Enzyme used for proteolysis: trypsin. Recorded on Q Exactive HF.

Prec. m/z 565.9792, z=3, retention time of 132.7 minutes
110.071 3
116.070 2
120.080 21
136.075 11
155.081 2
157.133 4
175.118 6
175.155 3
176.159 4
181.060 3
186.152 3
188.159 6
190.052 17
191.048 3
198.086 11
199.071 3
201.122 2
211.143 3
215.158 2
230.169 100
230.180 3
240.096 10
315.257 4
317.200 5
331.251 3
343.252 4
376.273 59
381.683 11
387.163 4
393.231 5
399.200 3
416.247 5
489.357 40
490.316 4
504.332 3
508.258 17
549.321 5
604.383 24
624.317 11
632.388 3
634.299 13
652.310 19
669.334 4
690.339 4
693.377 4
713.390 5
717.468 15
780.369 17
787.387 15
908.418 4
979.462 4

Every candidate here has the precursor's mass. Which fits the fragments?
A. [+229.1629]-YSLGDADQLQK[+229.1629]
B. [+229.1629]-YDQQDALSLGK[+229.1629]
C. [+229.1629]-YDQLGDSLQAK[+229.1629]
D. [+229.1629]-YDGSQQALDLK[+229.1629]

The answer is [+229.1629]-YDGSQQALDLK[+229.1629], option D.

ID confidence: very high, 99%
Explained peaks:
| m/z | ion |
|---|---|
| 136.075 | imm. Y |
| 230.169 | tag ion |
| 376.273 | y(1) |
| 393.231 | b(1) |
| 489.357 | y(2) |
| 508.258 | b(2) |
| 604.383 | y(3) |
| 624.317 | a(4) |
| 634.299 | b(4)-H2O |
| 652.310 | b(4) |
| 717.468 | y(4) |
| 780.369 | b(5) |
| 908.418 | b(6) |
| 979.462 | b(7) |